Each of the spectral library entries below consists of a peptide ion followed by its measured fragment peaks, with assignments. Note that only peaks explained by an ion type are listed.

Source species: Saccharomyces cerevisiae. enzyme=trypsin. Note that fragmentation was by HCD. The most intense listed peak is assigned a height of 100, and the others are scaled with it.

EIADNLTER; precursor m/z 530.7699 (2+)
102.055(27) <a1>;159.077(7) <AD-28 internal>;175.120(18) <y1>
187.072(17) <AD internal>;215.140(78) <a2>;225.126(6) <b2-18>
230.078(5) <DN internal>;243.136(10) <b2>;296.162(5) <b3-18>
301.114(7) <ADN internal>;304.165(6) <y2>;405.211(17) <y3>
518.291(19) <y4>;632.339(40) <y5>;730.346(10) <y6-17>
747.369(41) <y6>;800.386(5) <y7-18>;801.389(9) <y7-17>
818.404(100) <y7>
Match confidence: 99%

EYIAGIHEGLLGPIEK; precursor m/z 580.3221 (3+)
102.056(18) <a1>;110.072(78) <H immonium>;129.104(65) <y1-18>
130.087(26) <y1-17>;136.076(100) <Y immonium>;147.113(63) <y1>
258.147(30) <y2-18>;265.120(50) <a2>;276.156(15) <y2>
293.116(12) <b2>;388.188(16) <b3-18>;406.195(16) <b3>
486.297(22) <y4>;543.320(21) <y5>;546.809(41) <y10^2>
631.862(20) <y12^2>;656.397(11) <y6>;667.383(37) <y13^2>
723.925(23) <y14^2>;826.510(26) <y8>;955.559(28) <y9>
Match confidence: 99%

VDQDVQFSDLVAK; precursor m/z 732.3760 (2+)
101.072(100) <Q immonium>;120.081(43) <F immonium>;129.103(80) <y1-18>
130.087(29) <y1-17>;147.114(62) <y1>;187.109(47) <a2>
201.125(15) <y2-17>;215.104(42) <b2>;218.152(52) <y2>
317.217(17) <y3>;343.164(42) <b3>;458.193(41) <b4>
632.357(19) <y6>;779.432(27) <y7>;907.490(17) <y8>
Match confidence: 99%

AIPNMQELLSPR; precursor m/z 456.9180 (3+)
101.071(20) <Q immonium>;102.056(20) <E immonium>;157.134(100) <a2>
175.120(33) <y1>;185.130(26) <b2>;272.173(32) <y2>
343.146(22) <PNM internal>;359.203(36) <y3>;471.204(41) <PNMQ internal>
472.289(80) <y4>;478.256(21) <y8-18^2>;585.379(32) <y5>
973.503(40) <y8>
Match confidence: 99%